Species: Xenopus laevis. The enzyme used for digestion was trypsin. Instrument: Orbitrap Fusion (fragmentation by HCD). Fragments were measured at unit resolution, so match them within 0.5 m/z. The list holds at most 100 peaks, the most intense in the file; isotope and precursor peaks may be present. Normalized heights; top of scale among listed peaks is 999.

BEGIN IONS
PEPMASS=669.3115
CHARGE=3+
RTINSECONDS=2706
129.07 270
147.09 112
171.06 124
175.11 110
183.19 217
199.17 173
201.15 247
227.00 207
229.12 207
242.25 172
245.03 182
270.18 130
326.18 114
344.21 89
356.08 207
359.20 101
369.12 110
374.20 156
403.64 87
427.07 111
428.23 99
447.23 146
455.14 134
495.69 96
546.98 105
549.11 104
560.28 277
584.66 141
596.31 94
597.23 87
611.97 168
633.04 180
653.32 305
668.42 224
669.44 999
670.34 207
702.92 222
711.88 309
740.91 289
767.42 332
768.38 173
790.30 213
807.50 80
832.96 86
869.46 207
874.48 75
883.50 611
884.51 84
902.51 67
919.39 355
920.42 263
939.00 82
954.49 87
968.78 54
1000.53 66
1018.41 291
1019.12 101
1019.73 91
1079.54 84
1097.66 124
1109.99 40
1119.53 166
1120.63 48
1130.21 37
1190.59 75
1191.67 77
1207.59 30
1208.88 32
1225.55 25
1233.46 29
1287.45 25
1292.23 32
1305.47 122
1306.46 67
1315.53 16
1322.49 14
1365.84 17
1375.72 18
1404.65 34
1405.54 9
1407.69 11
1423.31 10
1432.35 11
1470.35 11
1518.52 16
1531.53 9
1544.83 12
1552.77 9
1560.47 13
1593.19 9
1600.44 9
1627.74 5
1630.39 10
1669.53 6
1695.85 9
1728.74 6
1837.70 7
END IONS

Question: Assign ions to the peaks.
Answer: 175.11: y1 +R, 447.23: y4 +GKS, 560.28: y5 +I, 790.30: y7 +DD, 919.39: y8 +E, 1018.41: y9 +V, 1119.53: y10 +T, 1190.59: y11 +A, 1305.47: y12 +D, 653.32: y12++, 1404.65: y13 +V, 702.92: y13++, 767.42: y14++ +E, 939.00: y17++ +DEV, 245.03: b2 +ED, 227.00: b2-H2O, 356.08: b3-H2O, 455.14: b4-H2O, 374.20: b3 or y10+++, 920.42: y8 isotope, 1120.63: y10 isotope, 1306.46: y12 isotope, 1405.54: y13 isotope

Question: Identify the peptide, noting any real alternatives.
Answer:
- EDEVEVDATVEDDIGKSR - almost certain, 99%

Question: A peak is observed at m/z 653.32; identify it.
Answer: The signal at m/z 653.32 corresponds to y12++, namely the last 12 residues (DATVEDDIGKSR), charge 2+.

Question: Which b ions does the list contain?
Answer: b2.

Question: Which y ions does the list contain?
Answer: y1, y4, y5, y7, y8, y9, y10, y11, y12, y13, y14 and y17.